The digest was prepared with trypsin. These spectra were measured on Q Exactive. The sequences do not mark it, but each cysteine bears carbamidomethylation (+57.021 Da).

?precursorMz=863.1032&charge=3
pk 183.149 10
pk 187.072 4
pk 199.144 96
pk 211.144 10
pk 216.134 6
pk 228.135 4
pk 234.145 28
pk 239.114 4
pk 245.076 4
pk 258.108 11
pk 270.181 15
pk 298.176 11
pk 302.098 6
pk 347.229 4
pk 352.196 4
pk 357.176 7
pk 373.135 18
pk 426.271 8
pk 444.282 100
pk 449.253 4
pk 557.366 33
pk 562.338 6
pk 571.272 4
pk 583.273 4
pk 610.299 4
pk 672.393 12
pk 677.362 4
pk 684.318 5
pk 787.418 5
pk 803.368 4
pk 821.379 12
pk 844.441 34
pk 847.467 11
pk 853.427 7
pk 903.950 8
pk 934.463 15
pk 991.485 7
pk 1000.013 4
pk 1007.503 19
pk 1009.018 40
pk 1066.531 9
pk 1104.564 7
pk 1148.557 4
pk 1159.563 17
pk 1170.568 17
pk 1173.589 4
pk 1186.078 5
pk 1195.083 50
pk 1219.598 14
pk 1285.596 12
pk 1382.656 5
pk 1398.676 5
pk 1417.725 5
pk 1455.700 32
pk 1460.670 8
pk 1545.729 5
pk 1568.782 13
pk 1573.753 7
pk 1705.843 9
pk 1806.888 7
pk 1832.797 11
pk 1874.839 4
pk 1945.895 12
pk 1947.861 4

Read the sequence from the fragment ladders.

For precursor m/z 863.1032 and charge 3+: neutral mass 2586.288 Da.

The y-ion series, read from the C-terminus, with a start of 19.018 (water plus a proton):
y2 234.145: +215.127 = a gap that fits K + S (order open)
y3 347.229: +113.084 = L/I
y4 444.282: +97.053 = P
y5 557.366: +113.084 = L/I
y6 672.393: +115.027 = D
y7 787.418: +115.025 = D
y8 844.441: +57.023 = G
y9 1007.503: +163.062 = Y
y10 1170.568: +163.065 = Y
y11 1285.596: +115.028 = D
y12 1398.676: +113.080 = L/I
y13 1455.700: +57.024 = G
y14 1568.782: +113.082 = L/I
y15 1705.843: +137.061 = H
y16 1806.888: +101.045 = T
Remaining mass between the last y ion and MH+: 780.41 = a gap, left open

b ladder, starting at 1.007 for a proton, read from the N-terminus:
b2 199.144: +198.137 = a gap consistent with V + V
b3 270.181: +71.037 = A
b? 571.272: +301.091 = a gap that fits D + W (order open)
b? 1417.725: +846.453 = a gap, left open

Between the cleavages of b 571.272 and y 1806.888, by the precursor mass: 210.14 = a gap that fits L/I + P (order open)

Result: [198.137 Da]A[301.091 Da][210.14 Da]THLGLDYYGDDLPL[215.127 Da], incomplete where a mass is shown. L = Leu or Ile.

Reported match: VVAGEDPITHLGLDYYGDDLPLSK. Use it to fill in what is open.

198.137 = VV (calculated 198.137)
301.091 = GED (calculated 301.091)
210.14 = PI (calculated 210.137)
215.127 = SK (calculated 215.127)
Calculated mass 2586.285 Da; observed 2586.288 Da.

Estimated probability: 99%
Labelled peaks:
  183.149 int. PI-CO
  187.072 int. GE
  199.144 b(2)
  211.144 int. PI
  216.134 y(2)-H2O
  228.135 int. VAG
  234.145 y(2)
  239.114 int. TH
  245.076 int. ED
  258.108 int. AGE
  270.181 b(3)
  298.176 int. PLS
  302.098 int. GED
  347.229 y(3)
  352.196 int. ITH
  357.176 int. VAGE
  373.135 int. AGED
  426.271 y(4)-H2O
  444.282 y(4)
  449.253 int. PITH
  557.366 y(5)
  562.338 int. PITHL
  571.272 b(6)
  672.393 y(6)
  787.418 y(7)
  844.441 y(8)
  853.427 y(15)^2+
  903.950 y(16)^2+
  1000.013 y(18)-H2O^2+
  1007.503 y(9)
  1009.018 y(18)^2+
  1066.531 y(19)^2+
  1159.563 y(21)^2+
  1170.568 y(10)
  1186.078 y(22)-H2O^2+
  1195.083 y(22)^2+
  1285.596 y(11)
  1398.676 y(12)
  1417.725 b(14)
  1455.700 y(13)
  1568.782 y(14)
  1705.843 y(15)
  1806.888 y(16)